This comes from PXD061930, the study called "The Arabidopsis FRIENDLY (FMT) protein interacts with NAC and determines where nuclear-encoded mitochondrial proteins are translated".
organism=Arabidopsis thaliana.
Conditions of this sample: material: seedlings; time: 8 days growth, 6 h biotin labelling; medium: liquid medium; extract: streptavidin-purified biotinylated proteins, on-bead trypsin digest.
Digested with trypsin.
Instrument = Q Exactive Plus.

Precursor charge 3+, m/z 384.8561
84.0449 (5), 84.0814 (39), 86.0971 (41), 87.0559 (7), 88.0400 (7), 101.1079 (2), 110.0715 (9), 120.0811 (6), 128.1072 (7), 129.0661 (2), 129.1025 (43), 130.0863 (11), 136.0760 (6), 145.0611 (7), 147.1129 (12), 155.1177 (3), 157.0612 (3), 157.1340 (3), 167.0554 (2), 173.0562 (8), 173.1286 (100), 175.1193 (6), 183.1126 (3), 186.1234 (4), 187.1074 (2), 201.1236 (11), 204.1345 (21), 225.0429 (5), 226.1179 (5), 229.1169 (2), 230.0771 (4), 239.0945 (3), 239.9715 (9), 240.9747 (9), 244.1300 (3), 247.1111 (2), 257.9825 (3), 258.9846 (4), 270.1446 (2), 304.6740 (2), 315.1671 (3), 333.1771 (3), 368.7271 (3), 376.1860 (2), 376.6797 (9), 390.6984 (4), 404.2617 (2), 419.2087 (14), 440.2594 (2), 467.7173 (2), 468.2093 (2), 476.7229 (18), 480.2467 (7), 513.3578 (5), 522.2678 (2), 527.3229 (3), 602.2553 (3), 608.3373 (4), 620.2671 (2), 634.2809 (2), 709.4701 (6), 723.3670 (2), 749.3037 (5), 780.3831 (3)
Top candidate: SIDGGDKFEGK
Estimated probability: 99%
Molecular formula: C49H77N13O19 | Explained intensity: 74% | Bonds covered: 9 of 10 | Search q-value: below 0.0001
Assigned peaks:
147.1129  y1
204.1345  y2
333.1771  y3
480.2467  y4
608.3373  y5
304.6740  y5++
723.3670  y6
780.3831  y7
390.6984  y7++
419.2087  y8++
476.7229  y9++
201.1236  b2
129.1025  y1-H2O
130.0863  y1-NH3
186.1234  y2-H2O
187.1074  y2-NH3
315.1671  y3-H2O
467.7173  y9-H2O++
468.2093  y9-NH3++
183.1126  b2-H2O
173.1286  a2
145.0611  int. DG-CO
173.0562  int. DG
229.1169  int. ID
230.0771  int. DGG
244.1300  int. DK
84.0449  Imm-E-H2O
84.0814  Imm-K-NH3
86.0971  Imm-L/I
88.0400  Imm-D
101.1079  Imm-K
120.0811  Imm-F